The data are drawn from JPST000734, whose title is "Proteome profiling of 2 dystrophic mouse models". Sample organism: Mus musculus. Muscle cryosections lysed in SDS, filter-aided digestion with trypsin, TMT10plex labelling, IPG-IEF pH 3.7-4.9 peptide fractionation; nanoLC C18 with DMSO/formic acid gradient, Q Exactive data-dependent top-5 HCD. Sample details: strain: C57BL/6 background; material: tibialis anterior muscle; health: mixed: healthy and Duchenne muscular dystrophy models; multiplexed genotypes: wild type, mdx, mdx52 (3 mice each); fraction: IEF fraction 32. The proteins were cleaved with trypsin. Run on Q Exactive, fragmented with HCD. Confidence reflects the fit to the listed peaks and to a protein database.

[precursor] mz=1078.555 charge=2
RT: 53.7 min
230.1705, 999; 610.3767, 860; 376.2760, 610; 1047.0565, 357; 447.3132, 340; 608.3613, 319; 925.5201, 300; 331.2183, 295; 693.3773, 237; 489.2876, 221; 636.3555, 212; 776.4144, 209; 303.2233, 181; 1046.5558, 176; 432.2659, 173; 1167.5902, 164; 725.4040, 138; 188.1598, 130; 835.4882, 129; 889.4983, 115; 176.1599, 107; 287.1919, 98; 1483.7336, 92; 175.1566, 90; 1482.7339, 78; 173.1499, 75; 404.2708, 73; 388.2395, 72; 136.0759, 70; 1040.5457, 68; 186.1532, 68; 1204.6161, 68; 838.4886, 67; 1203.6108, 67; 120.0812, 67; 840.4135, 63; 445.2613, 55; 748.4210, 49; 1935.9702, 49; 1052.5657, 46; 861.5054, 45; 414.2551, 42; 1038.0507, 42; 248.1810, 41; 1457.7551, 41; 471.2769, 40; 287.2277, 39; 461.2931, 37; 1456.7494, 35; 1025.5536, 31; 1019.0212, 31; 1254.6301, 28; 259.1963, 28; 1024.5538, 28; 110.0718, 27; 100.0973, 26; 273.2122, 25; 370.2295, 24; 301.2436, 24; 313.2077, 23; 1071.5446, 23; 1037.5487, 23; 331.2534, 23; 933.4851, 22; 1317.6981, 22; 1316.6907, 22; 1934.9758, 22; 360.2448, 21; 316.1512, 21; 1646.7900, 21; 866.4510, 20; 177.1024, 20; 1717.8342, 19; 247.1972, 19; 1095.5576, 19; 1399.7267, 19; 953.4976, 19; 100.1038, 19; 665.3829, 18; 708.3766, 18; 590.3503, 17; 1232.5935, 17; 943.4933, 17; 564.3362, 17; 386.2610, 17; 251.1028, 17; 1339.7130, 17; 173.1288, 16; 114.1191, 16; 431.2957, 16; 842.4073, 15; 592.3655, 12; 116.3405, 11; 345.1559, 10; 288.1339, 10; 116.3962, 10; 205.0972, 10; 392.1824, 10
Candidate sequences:
- [+229.1629]-TTGFGM[+15.9949]IYDSLDYAK[+229.1629], 99%
Mods: a TMT 6/10/11-plex tag on the N-terminus, oxidation on M6 and a TMT 6/10/11-plex tag on K15; Chemical formula: C92[13C]8H152N18[15N]2O30S; Protein match: Small ribosomal subunit protein eS24 (Rps24, P62849); Species: Mus musculus; Residues the ladder does not order: none
Peak identities: 376.28 [y1]; 447.31 [y2]; 610.38 [y3]; 725.40 [y4]; 838.49 [y5]; 925.52 [y6]; 1040.55 [y7]; 1203.61 [y8]; 1316.69 [y9]; 331.22 [b1]; 432.27 [b2]; 489.29 [b3]; 636.36 [b4]; 693.38 [b5]; 840.41 [b6]; 953.50 [b7]; 592.37 [y3-H2O]; 708.38 [y4-NH3]; 1399.73 [y10-CH4SO]; 1456.75 [y11-CH4SO]; 414.26 [b2-H2O]; 471.28 [b3-H2O]; 776.41 [b6-CH4SO]; 889.50 [b7-CH4SO]; 1052.57 [b8-CH4SO]; 1167.59 [b9-CH4SO]; 1482.73 [b12-CH4SO]; 303.22 [a1]; 404.27 [a2]; 461.29 [a3]; 608.36 [a4]; 665.38 [a5]; 1046.56 [precursor-CH4SO++]; 177.10 [internal GF-CO]; 205.10 [internal GF]; 316.15 [internal DSL]; 392.18 [internal IYD]; 120.08 [immonium F]; 136.08 [immonium Y]; 230.17 [intact tag]; 1047.06 [precursor-CH4SO++ isotope]; 1204.62 [y8 isotope]; 1317.70 [y9 isotope]; 1457.76 [y11-CH4SO isotope]; 1483.73 [b12-CH4SO isotope]